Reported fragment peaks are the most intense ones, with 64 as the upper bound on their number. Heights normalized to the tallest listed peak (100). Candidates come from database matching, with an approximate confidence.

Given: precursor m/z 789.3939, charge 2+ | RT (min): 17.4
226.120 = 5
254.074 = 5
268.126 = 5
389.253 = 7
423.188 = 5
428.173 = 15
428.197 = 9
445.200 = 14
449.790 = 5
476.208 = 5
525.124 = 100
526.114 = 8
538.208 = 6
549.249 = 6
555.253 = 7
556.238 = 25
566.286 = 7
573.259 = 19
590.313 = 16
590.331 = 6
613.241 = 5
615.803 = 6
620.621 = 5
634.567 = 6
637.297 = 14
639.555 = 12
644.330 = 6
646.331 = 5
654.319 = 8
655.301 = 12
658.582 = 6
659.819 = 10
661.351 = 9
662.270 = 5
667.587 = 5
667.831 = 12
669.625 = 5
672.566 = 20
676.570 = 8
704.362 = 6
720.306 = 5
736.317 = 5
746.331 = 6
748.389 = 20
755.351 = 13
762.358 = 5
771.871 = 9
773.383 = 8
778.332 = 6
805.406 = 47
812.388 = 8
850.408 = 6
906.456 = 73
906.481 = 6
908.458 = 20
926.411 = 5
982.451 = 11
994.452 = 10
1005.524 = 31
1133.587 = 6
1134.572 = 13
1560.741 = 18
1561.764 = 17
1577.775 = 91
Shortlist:
- ATANSQVTGSANSTLR | 99%
Elemental formula: C62H108N22O26
Matched intensity: 50%
Bond coverage: 9 of 15
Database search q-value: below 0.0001
Species: Bos taurus
Residues the ladder does not order: A1-A3, N4-S5, N12-S13, T14-R16
Assignments:
226.120 = 5 "b3-H2O+"
254.074 = 5 "n/a"
268.126 = 5 "n/a"
389.253 = 7 "y3+"
423.188 = 5 "n/a"
428.173 = 15 "b5-NH3+"
428.197 = 9 "n/a"
445.200 = 14 "b5+"
449.790 = 5 "n/a"
476.208 = 5 "n/a"
525.124 = 100 "n/a"
526.114 = 8 "n/a"
538.208 = 6 "n/a"
549.249 = 6 "n/a"
555.253 = 7 "b6-H2O+"
556.238 = 25 "b6-NH3+"
566.286 = 7 "n/a"
573.259 = 19 "b6+"
590.313 = 16 "n/a"
590.331 = 6 "y5+"
613.241 = 5 "n/a"
615.803 = 6 "n/a"
620.621 = 5 "n/a"
634.567 = 6 "n/a"
637.297 = 14 "n/a"
639.555 = 12 "n/a"
644.330 = 6 "y6-NH3+"
646.331 = 5 "n/a"
654.319 = 8 "b7-H2O+"
655.301 = 12 "b7-NH3+"
658.582 = 6 "n/a"
659.819 = 10 "n/a"
661.351 = 9 "y6+"
662.270 = 5 "n/a"
667.587 = 5 "n/a"
667.831 = 12 "y13++"
669.625 = 5 "n/a"
672.566 = 20 "n/a"
676.570 = 8 "n/a"
704.362 = 6 "n/a"
720.306 = 5 "n/a"
736.317 = 5 "n/a"
746.331 = 6 "n/a"
748.389 = 20 "y7+"
755.351 = 13 "b8-H2O+"
762.358 = 5 "n/a"
771.871 = 9 "n/a"
773.383 = 8 "b8+"
778.332 = 6 "n/a"
805.406 = 47 "y8+"
812.388 = 8 "b9-H2O+"
850.408 = 6 "n/a"
906.456 = 73 "y9+"
906.481 = 6 "n/a"
908.458 = 20 "n/a"
926.411 = 5 "n/a"
982.451 = 11 "n/a"
994.452 = 10 "n/a"
1005.524 = 31 "y10+"
1133.587 = 6 "y11+"
1134.572 = 13 "n/a"
1560.741 = 18 "n/a"
1561.764 = 17 "n/a"
1577.775 = 91 "parent+"

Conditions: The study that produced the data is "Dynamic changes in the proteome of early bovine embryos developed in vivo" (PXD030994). The specimen is from Bos taurus. The study follows proteome changes across preimplantation development of bovine embryos produced in vivo in superovulated, inseminated donor cows. Pools of embryos at successive stages (8-12 cell, morula, compact morula, blastocyst in these runs) were compared by label-free spectral counting, with pairwise comparisons between consecutive stages. The sample: strain: Holstein (donor dams); material: pooled embryos; setting: developed in vivo; time: blastocyst. Digestion: trypsin. These spectra were measured on timsTOF Pro.